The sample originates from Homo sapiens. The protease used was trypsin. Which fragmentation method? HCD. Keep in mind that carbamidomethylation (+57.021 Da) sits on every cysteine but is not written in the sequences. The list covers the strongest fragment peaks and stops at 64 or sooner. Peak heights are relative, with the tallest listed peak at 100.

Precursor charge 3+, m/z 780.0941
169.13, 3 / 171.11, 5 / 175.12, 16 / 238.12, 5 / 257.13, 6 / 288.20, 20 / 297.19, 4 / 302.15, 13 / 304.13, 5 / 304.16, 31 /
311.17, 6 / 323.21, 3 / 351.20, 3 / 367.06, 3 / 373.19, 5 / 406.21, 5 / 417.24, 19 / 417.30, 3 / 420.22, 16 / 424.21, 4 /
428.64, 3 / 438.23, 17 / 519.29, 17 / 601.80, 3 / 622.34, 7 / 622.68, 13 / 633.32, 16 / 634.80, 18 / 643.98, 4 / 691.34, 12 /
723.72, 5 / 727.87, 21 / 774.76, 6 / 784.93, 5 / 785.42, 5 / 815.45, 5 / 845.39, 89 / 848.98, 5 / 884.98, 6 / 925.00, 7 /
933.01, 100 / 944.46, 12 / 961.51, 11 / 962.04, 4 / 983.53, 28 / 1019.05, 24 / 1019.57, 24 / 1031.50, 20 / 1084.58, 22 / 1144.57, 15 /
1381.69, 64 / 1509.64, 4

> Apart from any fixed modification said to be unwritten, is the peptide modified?
No, none to report.

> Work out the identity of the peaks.
b2 (171.11) | y1 (175.12) | y2 (288.20) | int PAK (297.19) | b3 (302.15) | int MAT (304.13) | b4 (373.19) | y3 (417.24) | y13²⁺ (784.93) | y7 (815.45) | y14²⁺ (848.98) | y16²⁺ (933.01) | b18²⁺ (961.51) | y17²⁺ (983.53) | y18²⁺ (1019.05) | y19²⁺ (1084.58)

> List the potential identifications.
1. GLMATPAKLNRQNQIAVDEIR: 99%